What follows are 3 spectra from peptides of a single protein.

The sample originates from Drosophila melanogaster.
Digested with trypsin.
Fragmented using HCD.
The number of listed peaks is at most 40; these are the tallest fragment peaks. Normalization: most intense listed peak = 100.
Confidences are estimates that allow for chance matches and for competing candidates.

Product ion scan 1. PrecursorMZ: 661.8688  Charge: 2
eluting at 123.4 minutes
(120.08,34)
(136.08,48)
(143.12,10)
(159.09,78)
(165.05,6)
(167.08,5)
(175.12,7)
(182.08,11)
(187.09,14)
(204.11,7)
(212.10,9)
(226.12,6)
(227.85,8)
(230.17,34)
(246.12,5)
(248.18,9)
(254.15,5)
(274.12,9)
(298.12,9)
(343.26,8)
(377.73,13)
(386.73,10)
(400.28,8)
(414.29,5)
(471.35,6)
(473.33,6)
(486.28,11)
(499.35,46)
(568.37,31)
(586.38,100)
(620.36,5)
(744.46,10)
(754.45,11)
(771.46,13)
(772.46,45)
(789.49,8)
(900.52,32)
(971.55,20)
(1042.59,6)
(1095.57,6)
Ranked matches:
#1 [+229.1629]-LGVSWQAAVY (confidence 0.99)
Identified fragments:
136.08	Y immonium
159.09	W immonium
182.08	y(1)
230.17	intact tag
246.12	int SW-CO
274.12	int SW
343.26	b(1)
400.28	b(2)
471.35	a(3)
499.35	b(3)
568.37	b(4)-H2O
586.38	b(4)
744.46	a(5)
754.45	b(5)-H2O
772.46	b(5)
900.52	b(6)
971.55	b(7)
1042.59	b(8)

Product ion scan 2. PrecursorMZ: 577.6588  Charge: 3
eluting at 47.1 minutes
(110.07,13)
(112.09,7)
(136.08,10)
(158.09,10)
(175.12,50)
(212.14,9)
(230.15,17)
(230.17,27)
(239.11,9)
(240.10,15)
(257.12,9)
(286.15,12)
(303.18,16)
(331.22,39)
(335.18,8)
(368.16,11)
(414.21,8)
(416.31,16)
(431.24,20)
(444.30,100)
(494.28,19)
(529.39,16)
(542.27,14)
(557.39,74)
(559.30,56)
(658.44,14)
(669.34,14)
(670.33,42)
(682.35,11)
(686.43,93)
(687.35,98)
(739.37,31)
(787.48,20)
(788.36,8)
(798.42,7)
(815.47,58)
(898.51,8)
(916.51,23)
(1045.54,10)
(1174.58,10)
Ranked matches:
#1 TLIEETK[+229.1629]QQQQR (confidence 0.99)
Identified fragments:
112.09	R-NH3 immonium
158.09	y(1)-NH3
175.12	y(1)
230.17	intact tag
286.15	y(2)-NH3
303.18	y(2)
414.21	y(3)-NH3
431.24	y(3)
542.27	y(4)-NH3
559.30	y(4)
669.34	b(6)-H2O
670.33	y(5)-NH3
687.35	b(6)

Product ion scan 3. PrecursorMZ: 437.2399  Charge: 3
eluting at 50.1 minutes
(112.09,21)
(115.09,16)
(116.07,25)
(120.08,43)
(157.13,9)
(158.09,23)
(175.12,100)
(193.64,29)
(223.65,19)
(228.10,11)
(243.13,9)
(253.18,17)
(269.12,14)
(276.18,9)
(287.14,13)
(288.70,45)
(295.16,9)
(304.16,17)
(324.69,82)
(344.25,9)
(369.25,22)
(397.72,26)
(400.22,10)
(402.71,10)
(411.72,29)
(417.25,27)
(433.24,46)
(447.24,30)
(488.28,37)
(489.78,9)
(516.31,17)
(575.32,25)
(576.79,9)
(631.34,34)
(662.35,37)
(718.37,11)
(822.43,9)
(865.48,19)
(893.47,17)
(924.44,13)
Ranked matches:
#1 [+229.1629]-RFDSSALER (confidence 0.99)
Identified fragments:
112.09	R-NH3 immonium
120.08	F immonium
158.09	y(1)-NH3
175.12	y(1)
193.64	b(1)^2+
243.13	int LE
287.14	y(2)-NH3
304.16	y(2)
324.69	b(3)^2+
400.22	y(3)-NH3
402.71	b(5)-H2O^2+
411.72	b(5)^2+
417.25	y(3)
447.24	b(6)^2+
488.28	y(4)
516.31	b(2)-NH3
575.32	y(5)
631.34	b(3)-NH3
662.35	y(6)
718.37	b(4)-NH3
822.43	b(5)
865.48	a(6)
893.47	b(6)
924.44	y(8)

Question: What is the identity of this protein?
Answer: ATPase family AAA domain-containing protein 3A homolog (bor, Q9VEX6).

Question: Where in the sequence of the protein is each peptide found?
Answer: RFDSSALER (55-63), TLIEETKQQQQR (124-135), LGVSWQAAVY (539-548).

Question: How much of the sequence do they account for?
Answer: 5% of the sequence (31 out of 604 residues).